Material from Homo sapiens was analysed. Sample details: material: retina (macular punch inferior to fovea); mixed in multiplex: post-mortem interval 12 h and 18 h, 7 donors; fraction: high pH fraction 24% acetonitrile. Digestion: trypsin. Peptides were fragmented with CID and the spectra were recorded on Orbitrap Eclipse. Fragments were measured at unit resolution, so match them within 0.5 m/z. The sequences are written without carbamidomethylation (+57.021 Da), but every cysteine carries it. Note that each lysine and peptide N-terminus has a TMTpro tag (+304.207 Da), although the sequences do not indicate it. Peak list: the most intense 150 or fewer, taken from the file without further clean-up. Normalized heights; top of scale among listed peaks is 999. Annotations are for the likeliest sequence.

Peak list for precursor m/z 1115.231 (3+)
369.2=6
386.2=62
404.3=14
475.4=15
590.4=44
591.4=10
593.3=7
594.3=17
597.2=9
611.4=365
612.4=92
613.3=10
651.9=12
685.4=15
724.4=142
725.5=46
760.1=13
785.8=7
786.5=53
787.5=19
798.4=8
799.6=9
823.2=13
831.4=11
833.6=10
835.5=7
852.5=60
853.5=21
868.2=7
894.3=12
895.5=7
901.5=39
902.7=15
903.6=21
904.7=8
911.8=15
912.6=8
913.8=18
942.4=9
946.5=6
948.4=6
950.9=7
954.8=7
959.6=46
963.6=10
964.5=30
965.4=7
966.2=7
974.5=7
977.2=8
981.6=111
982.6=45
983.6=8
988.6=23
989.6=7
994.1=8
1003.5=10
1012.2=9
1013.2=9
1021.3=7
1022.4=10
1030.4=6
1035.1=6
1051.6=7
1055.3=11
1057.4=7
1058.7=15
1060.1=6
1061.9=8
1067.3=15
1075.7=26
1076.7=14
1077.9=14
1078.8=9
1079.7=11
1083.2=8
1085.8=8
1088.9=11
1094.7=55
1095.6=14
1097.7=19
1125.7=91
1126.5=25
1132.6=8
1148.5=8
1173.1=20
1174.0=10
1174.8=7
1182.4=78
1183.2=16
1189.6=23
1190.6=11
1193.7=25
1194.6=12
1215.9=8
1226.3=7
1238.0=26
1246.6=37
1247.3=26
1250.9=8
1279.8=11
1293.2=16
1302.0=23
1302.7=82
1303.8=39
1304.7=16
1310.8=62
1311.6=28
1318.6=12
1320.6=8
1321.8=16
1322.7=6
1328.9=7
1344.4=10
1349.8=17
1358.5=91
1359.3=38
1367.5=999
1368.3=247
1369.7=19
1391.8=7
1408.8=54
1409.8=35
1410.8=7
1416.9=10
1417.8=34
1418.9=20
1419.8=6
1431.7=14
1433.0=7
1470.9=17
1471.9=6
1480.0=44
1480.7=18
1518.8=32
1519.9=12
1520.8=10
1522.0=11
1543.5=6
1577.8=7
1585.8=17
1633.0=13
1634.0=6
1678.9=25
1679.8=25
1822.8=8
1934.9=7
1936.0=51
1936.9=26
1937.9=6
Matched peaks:
| m/z | ion |
|---|---|
| 386.2 | y3 +PNR |
| 611.4 | y5 +PQ |
| 724.4 | y6 +L |
| 852.5 | y7 +Q |
| 981.6 | y8 +E |
| 1094.7 | y9 +I |
| 1193.7 | y10 +V |
| 1408.8 | y12 +SQ |
| 590.4 | b3 +VAD |
| 786.5 | b5 +PV |
| 901.5 | b6 +D |
| 988.6 | b7 +S |
| 1075.7 | b8 +S |
| 1189.6 | b9 +N |
| 1302.7 | b10 +L |
| 1417.8 | b11 +D |
| 1518.8 | b12 +T |
| 1678.9 | b13 +C |
| 1936.0 | b16 +GSI |
| 1125.7 | b19^2 +SQV |
| 1182.4 | b20^2 +I |
| 1246.6 | b21^2 +E |
| 1310.8 | b22^2 +Q |
| 1367.5 | b23^2 +L |
| 1480.0 | b25^2 +PQ |
| 959.6 | b16-H2O^2 |
| 1173.1 | b20-H2O^2 |
| 1358.5 | b23-H2O^2 |
| 591.4 | b3+i |
| 612.4 | y5+i |
| 725.5 | y6+i |
| 787.5 | b5+i |
| 853.5 | y7+i |
| 902.7 | b6+i |
| 982.6 | y8+i |
| 989.6 | b7+i |
| 1076.7 | b8+i |
| 1095.6 | y9+i |
| 1190.6 | b9+i |
| 1194.6 | y10+i |
| 1409.8 | y12+i |
| 1418.9 | b11+i |
| 1519.9 | b12+i |
| 1679.8 | b13+i |
| 1936.9 | b16+i |
Candidates:
- VADPVDSSNLDTCGSISQVIEQLPQPNR (confidence 99%)
PTMs: only the fixed ones | Calculated mass: 3342.6686 Da | Backbone bonds with an ion: 18 of 27 | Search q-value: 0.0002 | Protein match: TP53-binding protein 1 (TP53BP1, Q12888) | Protein's organism: Homo sapiens | Residues the ladder does not order: V1-D3, P4-V5, G14-I16, S17-Q18, P24-Q25, P26-R28